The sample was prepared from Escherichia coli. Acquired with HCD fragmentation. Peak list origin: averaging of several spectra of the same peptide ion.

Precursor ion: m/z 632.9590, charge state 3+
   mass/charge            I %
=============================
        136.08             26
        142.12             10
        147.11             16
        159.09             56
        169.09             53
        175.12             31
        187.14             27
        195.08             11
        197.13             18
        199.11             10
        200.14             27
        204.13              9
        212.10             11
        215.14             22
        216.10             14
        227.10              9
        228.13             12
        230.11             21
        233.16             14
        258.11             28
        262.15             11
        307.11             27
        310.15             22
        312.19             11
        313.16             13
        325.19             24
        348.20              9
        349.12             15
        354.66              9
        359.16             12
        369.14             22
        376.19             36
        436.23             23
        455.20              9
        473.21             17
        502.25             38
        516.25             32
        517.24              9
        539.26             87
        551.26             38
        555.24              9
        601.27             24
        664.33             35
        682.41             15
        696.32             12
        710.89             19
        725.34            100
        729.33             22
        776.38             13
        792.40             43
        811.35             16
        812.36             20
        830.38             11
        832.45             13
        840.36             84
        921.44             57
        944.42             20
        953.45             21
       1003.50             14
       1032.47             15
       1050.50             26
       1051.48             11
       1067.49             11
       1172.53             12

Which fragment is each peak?
y(5) at 725.34, y(4) at 539.26, y(6) at 840.36, imm(W) at 159.09, y(3) at 376.19, y(1) at 175.12, internal-NL-CO at 200.14, imm(Y) at 136.08, b(5) at 601.27, b(3) at 310.15, b(6) at 729.33, internal-QT at 230.11, y(7) at 953.45, b(8) at 944.42, b(4) at 473.21, internal-TN at 216.10, b(10) at 1172.53, internal-NL at 228.13, y(3)-NH3 at 359.16, internal-QT-H2O at 212.10, y(8) at 1067.49, y(2) at 262.15, b(7) at 830.38, y(5)-NH3^2 at 354.66, b(4)-H2O at 455.20

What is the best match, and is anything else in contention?
ATHYQQTNLDWYNSR (prob. 99%)

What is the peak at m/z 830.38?
That peak, m/z 830.38, is b(7): the first 7 residues (ATHYQQT), charge 1+.